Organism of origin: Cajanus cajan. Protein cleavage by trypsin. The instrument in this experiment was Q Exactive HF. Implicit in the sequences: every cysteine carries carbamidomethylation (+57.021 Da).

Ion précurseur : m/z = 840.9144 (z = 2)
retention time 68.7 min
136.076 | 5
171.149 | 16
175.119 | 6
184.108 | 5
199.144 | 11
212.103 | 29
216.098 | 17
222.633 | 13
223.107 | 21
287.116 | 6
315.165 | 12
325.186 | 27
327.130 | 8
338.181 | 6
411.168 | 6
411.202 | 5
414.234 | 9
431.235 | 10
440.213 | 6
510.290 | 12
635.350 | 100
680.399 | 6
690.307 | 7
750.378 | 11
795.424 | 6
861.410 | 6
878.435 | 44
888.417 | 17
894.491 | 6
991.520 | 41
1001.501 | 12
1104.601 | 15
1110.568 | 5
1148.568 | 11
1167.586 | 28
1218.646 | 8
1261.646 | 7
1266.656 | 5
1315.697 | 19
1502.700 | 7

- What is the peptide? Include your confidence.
  #1 SYDPNLIQDPTVYR - almost certain

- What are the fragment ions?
  175.119 -> y1, 338.181 -> y2, 635.350 -> y5, 750.378 -> y6, 878.435 -> y7, 991.520 -> y8, 1104.601 -> y9, 1218.646 -> y10, 1315.697 -> y11, 690.307 -> b6, 861.410 -> y7-NH3, 223.107 -> a2, 184.108 -> int PN-CO, 212.103 -> int PN, 325.186 -> int PNL, 327.130 -> int DPN, 440.213 -> int DPNL, 136.076 -> Imm-Y

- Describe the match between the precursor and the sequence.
  Against the calculated m/z of 840.9150, the error is -0.7 ppm.

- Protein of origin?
  Cyanate hydratase (CYN, A0A151SRU1), residues 77 to 90.

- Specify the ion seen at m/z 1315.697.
  mz=1315.697; ion=y11; description=the last 11 residues (PNLIQDPTVYR), charge 1+